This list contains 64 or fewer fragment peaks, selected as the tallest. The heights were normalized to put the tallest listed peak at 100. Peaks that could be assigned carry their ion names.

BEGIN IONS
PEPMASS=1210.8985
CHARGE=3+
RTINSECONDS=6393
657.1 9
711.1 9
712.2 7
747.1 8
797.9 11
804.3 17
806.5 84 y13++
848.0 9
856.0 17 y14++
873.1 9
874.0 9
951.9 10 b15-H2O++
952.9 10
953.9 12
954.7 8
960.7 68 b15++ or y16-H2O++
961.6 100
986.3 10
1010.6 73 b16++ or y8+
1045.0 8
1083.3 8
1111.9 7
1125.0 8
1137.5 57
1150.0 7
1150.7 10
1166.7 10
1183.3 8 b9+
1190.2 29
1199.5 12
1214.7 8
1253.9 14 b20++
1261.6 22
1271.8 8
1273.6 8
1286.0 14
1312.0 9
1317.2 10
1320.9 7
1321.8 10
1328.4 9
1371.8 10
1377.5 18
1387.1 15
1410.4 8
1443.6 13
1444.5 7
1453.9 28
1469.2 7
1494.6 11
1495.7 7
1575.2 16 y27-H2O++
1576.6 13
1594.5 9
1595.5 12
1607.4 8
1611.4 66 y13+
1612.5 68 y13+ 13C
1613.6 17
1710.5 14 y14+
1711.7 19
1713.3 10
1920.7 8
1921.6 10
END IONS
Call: [TMT6plex]-FSSEAMAETFYLSNIVPQNFDNNSGYWNR [fairly high, 90%]
Molecular formula: C160[13C]4H233N40[15N]O51S | Precursor mass error: +0.3 ppm | Explained intensity: 38% | Cleavages seen: 4 of 28 | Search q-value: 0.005

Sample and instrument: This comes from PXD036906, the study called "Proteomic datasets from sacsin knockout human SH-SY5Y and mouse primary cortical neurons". Sample from Mus musculus. Proteins were subjected to digestion with trypsin. Fragment ions were generated by CID. MS2 resolution: low (0.5 m/z tolerance).